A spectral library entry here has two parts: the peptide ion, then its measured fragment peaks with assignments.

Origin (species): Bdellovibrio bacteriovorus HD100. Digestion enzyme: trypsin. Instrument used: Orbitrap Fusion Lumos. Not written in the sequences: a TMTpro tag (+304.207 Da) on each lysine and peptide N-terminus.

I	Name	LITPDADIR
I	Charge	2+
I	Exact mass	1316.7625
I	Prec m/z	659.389
#m/z,相対強度,帰属
226.809,4,
226.824,44,
230.171,8,
232.177,4,
233.180,6,
251.102,4,
271.177,5,y2-NH3
288.203,100,y2
288.222,6,
305.214,16,whole tag
323.226,5,
376.288,4,
388.289,6,
390.304,7,a1
400.155,4,
404.284,10,
418.298,23,b1
437.277,4,
451.320,17,
474.266,19,y4
490.276,5,
505.292,6,
519.317,5,
531.385,12,b2
547.313,17,
548.298,4,
565.848,8,
572.282,13,
589.358,5,
598.387,4,
632.426,10,b3
633.436,11,
670.322,4,
704.393,11,
705.393,16,
714.417,4,
722.877,5,
745.311,4,
785.483,3,
788.399,4,
803.492,4,
824.464,3,
825.475,4,
834.458,4,
844.512,3,b5
845.520,4,
852.462,11,
853.465,13,
873.538,3,
901.482,7,
902.985,4,
909.476,9,
912.012,4,
912.502,3,
976.567,4,
1014.566,3,
1030.582,9,b7
1031.578,20,
1086.615,3,
1140.620,6,
1156.640,12,
1157.644,47,
1162.663,25,
Estimated confidence: 95%

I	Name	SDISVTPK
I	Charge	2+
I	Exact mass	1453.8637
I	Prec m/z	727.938
#m/z,相対強度,帰属
226.817,68,
226.833,12,
230.169,6,
230.214,5,
232.176,5,
233.179,6,
242.899,5,
305.215,10,whole tag
310.444,5,
392.247,10,b1
450.314,5,
451.319,21,y1
497.942,4,
507.273,40,b2
517.022,5,
548.373,100,y2
587.576,5,
588.173,5,
606.471,5,
620.362,15,b3
649.421,23,y3
707.388,22,b4
718.941,5,parent-H2O^2
745.375,8,
748.491,7,y4
778.459,8,a5
788.450,10,b5-H2O
806.454,27,b5
835.520,12,y5
889.495,9,b6-H2O
907.504,41,b6
922.380,8,
948.606,11,y6
1037.417,8,
1293.729,34,
1298.754,9,
1299.755,20,
1300.580,9,
1492.113,5,
1499.683,6,
Estimated confidence: 99%

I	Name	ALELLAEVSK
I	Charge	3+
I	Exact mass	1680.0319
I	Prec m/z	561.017
#m/z,相対強度,帰属
120.080,56,
155.081,12,
175.118,10,
183.149,22,
201.087,7,
211.143,16,
226.118,2,
226.821,26,
230.170,4,
240.170,3,
262.155,2,
266.664,6,
268.165,6,
282.180,7,
305.160,9,
305.214,7,whole tag
311.207,3,
322.187,7,
323.672,4,
358.212,4,
366.234,10,
376.251,4,b1
383.208,4,
397.205,4,
406.261,3,
407.252,5,
418.244,3,
422.775,8,
434.256,27,
434.722,4,
435.269,6,
451.319,18,y1
489.335,7,b2
515.296,19,
532.322,100,
535.302,7,
538.351,50,y2
563.298,38,
586.334,5,
603.359,68,
618.377,51,b3
620.316,9,
636.350,11,
637.418,12,y3
646.335,41,
664.345,71,
716.443,39,
730.454,2,
731.461,68,b4
748.454,2,y4-H2O
766.463,4,y4
783.418,11,
793.402,7,
796.462,2,
811.413,14,
813.495,36,
837.499,4,y5
844.542,15,b5
850.421,6,
868.434,56,
870.517,32,
915.582,6,b6
1017.586,4,
1044.621,4,b7
Estimated confidence: 99%